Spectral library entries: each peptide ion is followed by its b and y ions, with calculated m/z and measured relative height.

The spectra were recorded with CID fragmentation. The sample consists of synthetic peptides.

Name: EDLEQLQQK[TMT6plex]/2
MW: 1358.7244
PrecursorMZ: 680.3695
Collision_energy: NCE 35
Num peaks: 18
245.077 20 b2
358.161 50 b3
373.242 10 y4^2+
376.276 739 y1
437.271 70 y5^2+
487.203 220 b4
501.793 70 y6^2+
504.334 869 y2
558.335 130 y7^2+
615.262 300 b5
615.848 100 y8^2+
632.393 999 y3
728.346 380 b6
745.477 519 y4
856.405 300 b7
873.536 330 y5
984.463 270 b8
1002.578 100 y6

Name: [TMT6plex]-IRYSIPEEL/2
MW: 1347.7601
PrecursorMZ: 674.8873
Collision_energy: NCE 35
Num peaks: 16
261.145 10 y2
343.254 20 b1
375.229 60 b4^2+
431.771 70 b5^2+
480.297 100 b6^2+
487.240 270 y4
499.355 20 b2
544.819 539 b7^2+
600.324 50 y5
609.340 999 b8^2+
662.419 10 b3
749.451 70 b4
862.535 529 b5
1006.520 30 y8
1088.630 100 b7
1217.673 20 b8

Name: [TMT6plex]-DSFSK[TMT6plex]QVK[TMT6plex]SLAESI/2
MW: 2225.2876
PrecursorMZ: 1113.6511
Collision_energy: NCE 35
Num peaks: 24
345.197 30 b1
579.298 20 b3
625.861 10 b7^2+
666.330 20 b4
780.990 20 y10^2+
804.490 330 b8^2+
824.506 30 y11^2+
848.006 230 b9^2+
898.040 30 y12^2+
904.548 480 b10^2+
940.066 589 b11^2+
941.556 889 y13^2+
976.588 140 y7
1004.588 999 b12^2+
1023.588 80 b5
1048.104 480 b13^2+
1075.656 60 y8
1151.646 100 b6
1203.715 60 y9
1250.714 90 b7
1560.973 20 y10
1607.972 20 b8
1648.005 40 y11
1882.105 40 y13

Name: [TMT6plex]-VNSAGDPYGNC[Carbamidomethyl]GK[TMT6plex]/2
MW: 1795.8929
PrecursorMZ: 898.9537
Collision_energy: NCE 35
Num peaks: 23
329.239 30 b1
376.276 20 y1
433.297 20 y2
443.282 20 b2
530.314 30 b3
593.328 30 y3
601.351 40 b4
658.372 20 b5
707.371 20 y4
734.838 10 y12^2+
764.392 70 y5
773.399 999 b6
870.452 10 b7
927.456 10 y6
1024.508 979 y7
1033.515 20 b8
1139.535 20 y8
1196.557 40 y9
1204.580 10 b10
1267.594 20 y10
1354.626 30 y11
1421.632 10 b12
1468.669 40 y12

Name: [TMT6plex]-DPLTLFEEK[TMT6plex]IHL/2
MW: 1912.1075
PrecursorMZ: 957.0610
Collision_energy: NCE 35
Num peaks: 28
269.161 10 y2
345.197 440 b1
382.245 10 y3
442.250 40 b2
555.334 90 b3
572.832 30 y7^2+
629.374 20 y8^2+
656.382 120 b4
679.898 20 y9^2+
736.440 10 y10^2+
739.503 200 y4
766.442 729 b9^2+
769.466 170 b5
784.966 420 y11^2+
822.984 999 b10^2+
868.545 250 y5
891.514 959 b11^2+
916.534 160 b6
997.588 150 y6
1045.577 160 b7
1144.656 300 y7
1174.619 140 b8
1257.740 160 y8
1358.788 150 y9
1471.872 20 y10
1531.877 50 b9
1568.925 619 y11
1644.961 80 b10

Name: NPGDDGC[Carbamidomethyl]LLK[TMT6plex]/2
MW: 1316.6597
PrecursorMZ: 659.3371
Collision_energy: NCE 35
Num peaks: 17
212.103 10 b2
376.276 380 y1
384.151 20 b4
410.252 20 y5^2+
489.360 270 y2
499.178 50 b5
553.789 50 y8^2+
556.200 30 b6
602.444 999 y3
716.230 30 b7
762.474 50 y4
819.496 140 y5
829.315 60 b8
934.523 70 y6
942.399 90 b9
1049.550 50 y7
1106.571 30 y8

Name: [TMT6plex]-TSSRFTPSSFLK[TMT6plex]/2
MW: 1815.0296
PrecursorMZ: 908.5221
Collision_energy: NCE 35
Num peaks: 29
331.218 90 b1
376.276 969 y1
418.250 30 b2
454.276 10 y6^2+
455.253 30 b6^2+
489.360 230 y2
503.780 70 b7^2+
505.282 70 b3
590.812 30 b9^2+
636.428 110 y3
656.385 90 y9^2+
661.383 200 b4
664.346 190 b10^2+
699.901 40 y10^2+
720.888 999 b11^2+
723.460 190 y4
743.417 170 y11^2+
808.451 100 b5
810.492 130 y5
1006.552 20 b7
1008.593 200 y7
1093.584 70 b8
1155.661 330 y8
1180.616 50 b9
1311.762 80 y9
1327.684 190 b10
1398.794 20 y10
1440.768 769 b11
1485.826 50 y11

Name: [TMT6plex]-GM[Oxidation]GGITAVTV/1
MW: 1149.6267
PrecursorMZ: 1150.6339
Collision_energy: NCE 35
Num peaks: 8
434.227 20 b2
491.249 10 b3
548.270 40 b4
661.354 140 b5
762.402 160 b6
833.439 430 b7
932.507 999 b8
1033.555 400 b9